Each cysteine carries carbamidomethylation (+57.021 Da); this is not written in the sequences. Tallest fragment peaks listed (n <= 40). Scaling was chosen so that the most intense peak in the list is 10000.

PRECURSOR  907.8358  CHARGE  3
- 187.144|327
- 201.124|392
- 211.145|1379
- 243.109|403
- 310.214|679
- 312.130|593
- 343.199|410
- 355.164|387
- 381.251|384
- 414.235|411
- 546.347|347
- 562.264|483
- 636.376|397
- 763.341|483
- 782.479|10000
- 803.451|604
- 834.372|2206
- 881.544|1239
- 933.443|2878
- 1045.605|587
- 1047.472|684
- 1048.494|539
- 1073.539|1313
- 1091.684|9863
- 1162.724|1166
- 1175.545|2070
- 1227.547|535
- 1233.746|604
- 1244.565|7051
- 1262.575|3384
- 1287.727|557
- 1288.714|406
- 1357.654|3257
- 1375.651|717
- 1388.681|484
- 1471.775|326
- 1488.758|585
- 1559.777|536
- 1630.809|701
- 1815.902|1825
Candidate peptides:
* [-17.0265]-QAHELSNAVNQSLLAAPLVPPQLTVK, 99%
Calculated monoisotopic mass: 2720.4861 Da; Precursor mass error: -0.2 ppm; Backbone bonds with an ion: 13 of 25; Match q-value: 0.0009; Taxon: Danio rerio; Order not fixed by the main ion series: Q1-L5, S6-N7, P17-L18, P20-K26
Annotation: 782.48 is y7, 881.54 is y8, 1091.68 is y10, 546.35 is y10++, 1162.72 is y11, 1233.75 is y12, 562.26 is b5, 763.34 is b7, 834.37 is b8, 933.44 is b9, 1047.47 is b10, 1175.55 is b11, 1262.58 is b12, 1375.65 is b13, 1488.76 is b14, 1559.78 is b15, 1630.81 is b16, 1244.57 is b12-H2O, 1357.65 is b13-H2O, 201.12 is int. LS, 211.15 is int. PL, 243.11 is int. NQ, 310.21 is int. PLV, 343.20 is int. QLT, 381.25 is int. APLV, 636.38 is int. PPQLTV

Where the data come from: Source species: Danio rerio. Conditions of this sample: material: regenerating mandible tissue. Enzymatic digestion was performed using trypsin. Acquisition instrument: Q Exactive HF. These are deconvoluted peaks, so an ion of higher charge, the precursor included, can appear at its 1+ m/z.